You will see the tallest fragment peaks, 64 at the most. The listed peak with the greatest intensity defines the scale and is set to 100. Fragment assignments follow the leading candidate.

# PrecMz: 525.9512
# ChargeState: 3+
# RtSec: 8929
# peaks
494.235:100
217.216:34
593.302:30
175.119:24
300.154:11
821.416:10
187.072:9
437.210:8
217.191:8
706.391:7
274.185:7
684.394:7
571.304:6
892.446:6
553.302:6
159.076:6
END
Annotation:
- y(1), 175.119
- y(3), 437.210
- y(4), 494.235
- y(5), 593.302
- y(6), 706.391
- y(7), 821.416
- y(8), 892.446
- b(2), 187.072
- b(3), 300.154
- b(6), 571.304
- b(7), 684.394
- b(6)-H2O, 553.302
- a(2), 159.076
Rank 1: ADLTGLLADLVGFDR, confident, 99%
PTMs: none; Formula: C70H114N18O23; Precursor mass error: +0.9 ppm; Share of listed intensity explained: 83%; Bonds covered: 10 of 14; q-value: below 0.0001; Protein: FAD-binding oxidoreductase (IGS65_001360, A0AAX1K337); Position in protein: 127-141; Species: Streptococcus mutans; Observed mass: 1574.832 Da; Residues the ladder does not order: A1-D2, T4-L6, F13-D14

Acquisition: The analysed material came from Streptococcus mutans serotype C. Proteolysis: trypsin. Acquired on Q Exactive HF.